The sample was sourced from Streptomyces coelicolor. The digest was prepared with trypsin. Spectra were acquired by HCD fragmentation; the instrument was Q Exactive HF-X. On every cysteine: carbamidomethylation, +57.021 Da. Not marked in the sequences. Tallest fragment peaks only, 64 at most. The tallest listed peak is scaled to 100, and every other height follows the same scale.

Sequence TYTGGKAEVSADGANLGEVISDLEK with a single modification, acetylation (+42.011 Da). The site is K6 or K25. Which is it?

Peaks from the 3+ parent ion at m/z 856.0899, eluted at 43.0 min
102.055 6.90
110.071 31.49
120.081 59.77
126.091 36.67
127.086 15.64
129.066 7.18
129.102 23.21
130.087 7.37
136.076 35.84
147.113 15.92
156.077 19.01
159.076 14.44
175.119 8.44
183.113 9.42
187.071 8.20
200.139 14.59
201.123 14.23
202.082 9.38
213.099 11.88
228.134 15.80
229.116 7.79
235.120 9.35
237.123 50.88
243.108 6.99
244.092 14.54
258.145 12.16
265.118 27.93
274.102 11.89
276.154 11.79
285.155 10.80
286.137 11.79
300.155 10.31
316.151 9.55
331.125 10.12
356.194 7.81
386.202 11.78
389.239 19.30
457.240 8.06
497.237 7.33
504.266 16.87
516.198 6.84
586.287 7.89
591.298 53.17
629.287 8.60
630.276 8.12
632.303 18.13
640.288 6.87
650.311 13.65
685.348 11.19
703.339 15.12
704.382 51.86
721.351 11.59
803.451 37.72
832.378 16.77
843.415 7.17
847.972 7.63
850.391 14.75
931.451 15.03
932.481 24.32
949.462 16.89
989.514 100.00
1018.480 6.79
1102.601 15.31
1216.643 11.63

Localized to K6: TYTGGK[Acetyl]AEVSADGANLGEVISDLEK. The assignment to K6 agrees with y5 at 591.298, y6 at 704.382 and y9 at 989.514, while the assignment to K25 does not.

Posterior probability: 99%
Assignments:
y1	147.113
y2	276.154
y3	389.239
y4	504.266
y5	591.298
y6	704.382
y7	803.451
y9	989.514
y10	1102.601
y11	1216.643
b2	265.118
b6	650.311
b7	721.351
b8	850.391
b9	949.462
b13++	640.288
y1-H2O	129.102
y1-NH3	130.087
y2-H2O	258.145
b6-H2O	632.303
b7-H2O	703.339
b8-H2O	832.378
b9-H2O	931.451
b10-H2O	1018.480
a2	237.123
internal GA	129.066
internal TG	159.076
internal IS-H2O	183.113
internal AD	187.071
internal GK[Acetyl]-CO	200.139
internal IS	201.123
internal GK[Acetyl]	228.134
internal EV	229.116
internal GAN	243.108
internal ADG	244.092
internal SAD	274.102
internal GGK[Acetyl]	285.155
internal GEV	286.137
internal AEV	300.155
internal EVS	316.151
internal SADG	331.125
internal GGK[Acetyl]A	356.194
internal TGGK[Acetyl]	386.202
immonium E	102.055
immonium K(ac)-NH3	126.091
immonium Y	136.076